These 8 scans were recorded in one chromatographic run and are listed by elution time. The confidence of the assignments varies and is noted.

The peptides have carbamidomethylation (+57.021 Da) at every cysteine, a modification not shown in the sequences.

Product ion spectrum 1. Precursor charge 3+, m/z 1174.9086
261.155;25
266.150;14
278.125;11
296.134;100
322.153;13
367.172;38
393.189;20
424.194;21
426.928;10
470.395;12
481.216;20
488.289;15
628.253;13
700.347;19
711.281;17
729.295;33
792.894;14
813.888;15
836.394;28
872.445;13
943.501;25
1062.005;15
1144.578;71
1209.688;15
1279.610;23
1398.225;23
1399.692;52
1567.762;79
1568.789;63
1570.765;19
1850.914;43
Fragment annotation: 296.134 = b3 | 1567.762 = y17 | 1144.578 = y12 | 1399.692 = y15 | 1850.914 = y20 | 367.172 = b4 | 729.295 = b8 | 836.394 = b18 2+ | 261.155 = y2 | 1279.610 = b14 | 424.194 = b5 | 481.216 = b6 | 393.189 = int(PSHA) | 700.347 = y15 2+ | 711.281 = b8-H2O | 1062.005 = b23 2+ | 488.289 = y4 | 266.150 = int(PPA) | 628.253 = b7 | 278.125 = b3-H2O
Peptide: SHAAGGM(ox)TPPAALTPSHAPSVPAPSAPAAGSAAMNINK via the M+1 peak (90%)
Theoretical neutral mass: 3520.7191 Da
Source protein: Uncharacterized protein (NITMOv2_0954, A0A0K2G8V4)
Observed mass: 3521.704 Da (M+1 peak)
Residues whose order the peaks leave open: S1-A3, P9-T14, P15-A18, P19-V21, P22-A23, P24-A26, P27-M34, N35-I36, N37-K38

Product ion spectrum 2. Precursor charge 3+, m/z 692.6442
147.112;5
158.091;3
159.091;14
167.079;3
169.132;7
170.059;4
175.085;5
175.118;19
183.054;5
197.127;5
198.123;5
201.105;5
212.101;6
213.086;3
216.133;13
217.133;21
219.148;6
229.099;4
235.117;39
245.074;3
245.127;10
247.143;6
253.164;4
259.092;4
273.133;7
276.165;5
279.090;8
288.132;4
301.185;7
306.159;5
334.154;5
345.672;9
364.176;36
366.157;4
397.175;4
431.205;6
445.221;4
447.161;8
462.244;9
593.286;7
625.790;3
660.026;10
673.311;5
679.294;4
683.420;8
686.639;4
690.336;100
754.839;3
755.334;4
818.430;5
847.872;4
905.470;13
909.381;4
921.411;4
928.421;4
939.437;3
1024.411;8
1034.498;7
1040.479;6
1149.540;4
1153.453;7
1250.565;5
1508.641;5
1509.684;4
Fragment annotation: 690.336 = y5 | 235.117 = b2 | 364.176 = b3-H2O | 217.133 = int(PF-CO) | 175.118 = y1 | 159.091 = immonium W | 216.133 = int(SK) | 905.470 = y7 | 245.127 = int(PF) | 345.672 = y5 2+ | 462.244 = y3 | 1024.411 = b8-H2O | 1034.498 = y8 | 593.286 = y4 | 1153.453 = b9-H2O | 431.205 = int(PFW) | 334.154 = int(FW) | 198.123 = int(SK-H2O) | 276.165 = y2 | 306.159 = int(FW-CO) | 1250.565 = y10 | 818.430 = y6 | 673.311 = y5-NH3 | 201.105 = int(PM-CO) | 1508.641 = y12 | 445.221 = y3-NH3 | 686.639 = precursor-H2O 3+ | 909.381 = b7-H2O | 1149.540 = y9 | 288.132 = int(WT) | 229.099 = int(PM) | 679.294 = b5-H2O | 755.334 = y12 2+ isotope | 847.872 = y13 2+ | 921.411 = y14 2+ | 259.092 = int(EE) | 245.074 = int(N(deam)E) | 754.839 = y12 2+ | 158.091 = y1-NH3 | 625.790 = y10 2+
Peptide: HPFWEETN(deam)ESKPMWTR (99%)
Theoretical neutral mass: 2074.9207 Da
Observed mass: 2074.911 Da
Residues whose order the peaks leave open: H1-P2

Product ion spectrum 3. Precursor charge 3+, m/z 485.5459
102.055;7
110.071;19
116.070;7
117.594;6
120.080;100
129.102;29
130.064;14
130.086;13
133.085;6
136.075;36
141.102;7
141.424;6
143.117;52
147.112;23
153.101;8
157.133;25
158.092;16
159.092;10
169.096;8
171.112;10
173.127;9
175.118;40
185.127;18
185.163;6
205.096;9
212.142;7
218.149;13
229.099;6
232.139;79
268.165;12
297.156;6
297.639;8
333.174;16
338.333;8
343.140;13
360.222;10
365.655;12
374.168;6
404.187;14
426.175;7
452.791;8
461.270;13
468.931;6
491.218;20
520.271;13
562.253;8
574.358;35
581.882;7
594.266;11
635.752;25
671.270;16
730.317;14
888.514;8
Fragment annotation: 120.080 = immonium F | 232.139 = y2 | 175.118 = y1 | 136.075 = immonium Y | 157.133 = a2 | 635.752 = y11 2+ | 491.218 = y5 | 185.127 = b2 | 671.270 = y12 2+ | 158.092 = y1-NH3 | 730.317 = b6 | 404.187 = y4 | 562.253 = y6
Peptide: LAFNFDYASGDGR with a sodium ion in place of a proton (+21.982 Da); the site is not settled (90%)
Source protein: Alginate export domain-containing protein (NITMOv2_4425, A0A0K2GIM6)
Observed mass: 1453.616 Da

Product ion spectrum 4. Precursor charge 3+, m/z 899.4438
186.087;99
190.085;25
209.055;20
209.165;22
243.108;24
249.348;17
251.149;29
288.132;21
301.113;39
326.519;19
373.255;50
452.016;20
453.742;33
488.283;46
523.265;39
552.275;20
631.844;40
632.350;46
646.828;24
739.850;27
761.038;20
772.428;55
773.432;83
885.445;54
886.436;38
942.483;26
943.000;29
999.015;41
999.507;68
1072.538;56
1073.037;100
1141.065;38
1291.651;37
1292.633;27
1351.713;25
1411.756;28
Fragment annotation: 1073.037 = y18 2+ isotope | 186.087 = b2 | 1072.538 = y18 2+ | 885.445 = y15 2+ | 373.255 = y3 | 632.350 = y10 2+ isotope | 488.283 = y4 | 999.015 = y17 2+ | 631.844 = y10 2+ | 301.113 = b3 | 1141.065 = y19 2+ | 453.742 = y7 2+
Peptide: NADLHFNLGTAYDKLDRFDDVVR via the M+2 peak (90%)
Theoretical neutral mass: 2693.3198 Da
Source protein: Uncharacterized protein (NITMOv2_3773, A0A0K2GH35)
Observed mass: 2695.310 Da (M+2 peak)
Residues whose order the peaks leave open: N1-A2, N7-L8, G9-D13, K14-D16, R17-D19, V21-R23

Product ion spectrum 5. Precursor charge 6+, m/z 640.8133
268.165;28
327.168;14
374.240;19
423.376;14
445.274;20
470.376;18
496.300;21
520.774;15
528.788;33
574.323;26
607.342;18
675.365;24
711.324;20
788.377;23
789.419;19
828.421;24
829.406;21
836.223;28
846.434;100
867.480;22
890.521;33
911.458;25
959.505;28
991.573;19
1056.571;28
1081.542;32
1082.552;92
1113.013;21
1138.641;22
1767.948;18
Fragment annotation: 846.434 = y8 | 528.788 = y10 2+ | 959.505 = y9 | 268.165 = int(PIG) | 1056.571 = y10 | 574.323 = y5 | 675.365 = y6 | 828.421 = y8-H2O | 829.406 = y8-NH3 | 1113.013 = b21-NH3 2+ | 445.274 = y4 | 789.419 = y7 | 374.240 = y3 | 327.168 = int(PATG)
Peptide: DTSEAETGHAFGHLDFLKEVGDPATGVPIGNTEANLK via the M+2 peak (60%)
Observed mass: 3838.836 Da (M+2 peak)

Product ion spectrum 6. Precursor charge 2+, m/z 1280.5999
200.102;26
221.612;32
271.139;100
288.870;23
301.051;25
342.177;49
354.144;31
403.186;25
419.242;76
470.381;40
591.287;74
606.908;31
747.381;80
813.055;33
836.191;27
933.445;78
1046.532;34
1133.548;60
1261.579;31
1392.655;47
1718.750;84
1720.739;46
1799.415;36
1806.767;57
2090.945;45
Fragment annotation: 271.139 = b3 | 1718.750 = y16 | 747.381 = y7 | 933.445 = y9 | 419.242 = y3 | 591.287 = y5 | 1133.548 = y11 | 342.177 = b4 | 1392.655 = y13 | 1046.532 = y10 | 200.102 = int(AQ)
Peptide: AAQAQGGGISPNDMQSLGEGVGDMLR via the M+1 peak (75%); else AAQAQGGGISPN(deam)DMQSLGEGVGDMLR (15%)
The 1 Da shift has two readings: isotope or deamidation.
Source protein: Sec-independent protein translocase protein TatA (tatA, A0A0K2G6Z2)
Observed mass: 2559.185 Da (M+1 peak)

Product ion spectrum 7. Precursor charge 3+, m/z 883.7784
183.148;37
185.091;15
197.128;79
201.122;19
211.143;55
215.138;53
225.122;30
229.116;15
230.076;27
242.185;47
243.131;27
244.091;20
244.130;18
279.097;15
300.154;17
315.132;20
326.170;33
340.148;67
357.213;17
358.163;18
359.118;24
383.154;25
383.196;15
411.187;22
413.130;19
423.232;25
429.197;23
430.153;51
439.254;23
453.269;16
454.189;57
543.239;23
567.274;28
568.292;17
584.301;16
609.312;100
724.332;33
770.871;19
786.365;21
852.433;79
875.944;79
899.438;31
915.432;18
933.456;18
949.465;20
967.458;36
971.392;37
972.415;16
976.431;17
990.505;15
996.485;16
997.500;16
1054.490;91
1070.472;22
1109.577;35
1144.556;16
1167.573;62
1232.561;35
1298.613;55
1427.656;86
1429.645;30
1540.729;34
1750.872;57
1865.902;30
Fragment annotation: 609.312 = y4 | 1054.490 = y8 | 1427.656 = y11 | 875.944 = y14 2+ | 852.433 = y6 | 1167.573 = y9 | 1750.872 = y14 | 1298.613 = y10 | 211.143 = int(PL) | 215.138 = int(IE-CO) | 430.153 = int(N(deam)NEA) | 242.185 = b2 | 183.148 = int(PL-CO) | 967.458 = y7 | 1109.577 = b10 | 1540.729 = y12 | 326.170 = int(IDP) | 724.332 = y5 | 899.438 = b8 | 225.122 = int(IE-H2O) | 1865.902 = y15 | 243.131 = int(IE) | 230.076 = int(N(deam)N) | 423.232 = y3 | 359.118 = int(N(deam)NE) | 439.254 = int(IDPL) | 429.197 = int(EAID) | 244.091 = int(NE) | 770.871 = y12 2+ | 201.122 = int(LS) | 933.456 = y15 2+ | 244.130 = int(KN(deam)) | 300.154 = int(AID) | 357.213 = b3 | 453.269 = int(PLIE) | 996.485 = b9 | 229.116 = int(ID)
Peptide: IKN(deam)NEAIDPLIEMLSDKDWFTR (70%); else IKNN(deam)EAIDPLIEMLSDKDWFTR (25%)
The doubt is over which residue is modified.
Source protein: HEAT repeat domain-containing protein (NITMOv2_1179, A0A0K2G9J4)
Observed mass: 2648.313 Da

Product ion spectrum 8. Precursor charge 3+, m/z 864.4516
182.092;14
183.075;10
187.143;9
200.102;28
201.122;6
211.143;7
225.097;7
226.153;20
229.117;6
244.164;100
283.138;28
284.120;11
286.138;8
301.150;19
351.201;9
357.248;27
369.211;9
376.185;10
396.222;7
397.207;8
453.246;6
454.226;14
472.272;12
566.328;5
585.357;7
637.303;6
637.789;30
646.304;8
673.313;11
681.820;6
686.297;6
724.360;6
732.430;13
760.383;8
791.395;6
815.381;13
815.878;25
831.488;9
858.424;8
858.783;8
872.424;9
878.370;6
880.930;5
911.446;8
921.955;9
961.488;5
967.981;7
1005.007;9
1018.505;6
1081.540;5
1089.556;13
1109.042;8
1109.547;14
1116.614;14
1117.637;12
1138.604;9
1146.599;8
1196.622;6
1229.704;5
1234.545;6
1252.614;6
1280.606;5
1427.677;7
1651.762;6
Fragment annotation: 244.164 = y2 | 637.789 = b12-NH3 2+ | 283.138 = b3-H2O | 200.102 = b2 | 357.248 = y3 | 815.878 = b16-NH3 2+ | 226.153 = y2-H2O | 301.150 = b3 | 1109.547 = b21-NH3 2+ | 1116.614 = y10 | 454.226 = b5-NH3 | 182.092 = b2-H2O | 732.430 = y6 | 815.381 = b16-H2O 2+ | 1089.556 = y20 2+ | 472.272 = y4 | 673.313 = b13-NH3 2+ | 284.120 = b3-NH3 | 183.075 = b2-NH3 | 376.185 = int(FLD) | 872.424 = b17-NH3 2+ | 831.488 = y7 | 921.955 = b18-NH3 2+ | 1109.042 = b21-H2O 2+ | 858.783 = precursor-NH3 3+ | 286.138 = int(LGD) | 397.207 = b4-NH3 | 646.304 = b12 2+ | 396.222 = b4-H2O | 225.097 = int(SH) | 585.357 = y5 | 211.143 = int(LP) | 1196.622 = y22 2+ | 453.246 = b5-H2O | 791.395 = b8-NH3 | 637.303 = b12-H2O 2+ | 681.820 = b13 2+ | 201.122 = int(IS) | 229.117 = int(DI) | 880.930 = b17 2+ | 566.328 = b6-H2O | 1229.704 = y11
Peptide: QATIGISHFAQDALGDIVFLDLPK and a sodium ion in place of a proton (+21.982 Da), position not fixed by the fragments (90%)
Source protein: Glycine cleavage system H protein (gcvH, A0A0K2GBJ0)
Observed mass: 2590.333 Da

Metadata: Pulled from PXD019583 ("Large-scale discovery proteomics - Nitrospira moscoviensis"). Sample origin: Nitrospira moscoviensis. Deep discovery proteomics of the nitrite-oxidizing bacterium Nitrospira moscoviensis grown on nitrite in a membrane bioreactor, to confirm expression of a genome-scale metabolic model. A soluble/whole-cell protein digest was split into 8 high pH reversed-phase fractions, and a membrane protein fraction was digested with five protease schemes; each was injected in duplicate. Sample conditions: run type: fraction series; strain: M-1; genome: NZ_CP011801.1; material: cells; medium: NOB mineral salts medium with nitrite; setting: membrane bioreactor, steady state; extract: soluble protein fraction, high pH reversed-phase fractionated; fraction: high pH fraction 6. Proteins were digested with trypsin. For these measurements the instrument was Q Exactive.